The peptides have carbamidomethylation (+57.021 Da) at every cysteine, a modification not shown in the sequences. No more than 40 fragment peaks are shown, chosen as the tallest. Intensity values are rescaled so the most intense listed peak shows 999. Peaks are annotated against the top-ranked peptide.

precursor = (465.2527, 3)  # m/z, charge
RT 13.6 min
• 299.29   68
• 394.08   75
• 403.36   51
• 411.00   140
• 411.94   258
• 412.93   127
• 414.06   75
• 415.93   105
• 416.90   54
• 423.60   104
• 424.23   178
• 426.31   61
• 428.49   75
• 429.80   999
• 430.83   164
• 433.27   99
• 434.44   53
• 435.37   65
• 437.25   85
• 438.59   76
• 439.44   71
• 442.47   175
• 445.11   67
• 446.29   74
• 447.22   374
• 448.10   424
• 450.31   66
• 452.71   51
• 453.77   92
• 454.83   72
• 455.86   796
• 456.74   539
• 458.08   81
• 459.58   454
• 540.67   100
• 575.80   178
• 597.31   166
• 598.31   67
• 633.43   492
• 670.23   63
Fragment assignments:
ion	m/z
y5	597.31
y10 2+	540.67
y11 2+	575.80
y12 2+	633.43
b9 2+	448.10
p-H2O 3+	459.58
y5 isotope	598.31
Leading candidate: KDAPAGEKPEPVR
Match confidence: 95%
Could also be: nothing close
Molecular formula: C60H100N18O20 | Mass error: +0.1 ppm | Explained intensity: 26% | Backbone bonds with an ion: 5 of 12 | Precursor neutral mass: 1392.736 Da | Order not fixed by the main ion series: P4-K8, E10-R13

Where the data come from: Protease: trypsin. Acquired with CID fragmentation. Fragment masses are of low resolution, good to about 0.5 m/z.